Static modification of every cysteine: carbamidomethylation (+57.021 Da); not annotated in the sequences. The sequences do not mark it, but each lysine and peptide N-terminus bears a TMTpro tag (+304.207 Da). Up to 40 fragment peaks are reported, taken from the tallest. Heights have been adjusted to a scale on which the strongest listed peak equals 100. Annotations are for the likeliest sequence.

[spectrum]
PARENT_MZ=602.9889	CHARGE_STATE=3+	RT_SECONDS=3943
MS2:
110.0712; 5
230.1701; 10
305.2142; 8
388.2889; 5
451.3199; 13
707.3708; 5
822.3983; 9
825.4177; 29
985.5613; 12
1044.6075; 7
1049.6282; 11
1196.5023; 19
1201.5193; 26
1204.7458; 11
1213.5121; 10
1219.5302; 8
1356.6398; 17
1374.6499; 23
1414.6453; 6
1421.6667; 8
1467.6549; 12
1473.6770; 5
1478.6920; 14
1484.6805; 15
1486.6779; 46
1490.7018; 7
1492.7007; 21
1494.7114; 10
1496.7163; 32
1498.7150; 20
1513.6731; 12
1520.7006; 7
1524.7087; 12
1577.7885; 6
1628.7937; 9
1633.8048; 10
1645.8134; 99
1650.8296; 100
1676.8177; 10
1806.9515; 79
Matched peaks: no assignments
Leading candidate: unknown
Neutral mass: 1805.945 Da

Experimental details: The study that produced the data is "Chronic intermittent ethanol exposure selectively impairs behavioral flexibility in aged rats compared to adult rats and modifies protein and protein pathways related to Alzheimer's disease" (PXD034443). This one is from Rattus norvegicus. Sample conditions: material: hippocampus; time: young adult (8 weeks old at start); tmt mix: ethanol gavage and water gavage rats; fraction: 21. Proteins were digested with trypsin. MS instrument: Q Exactive HF.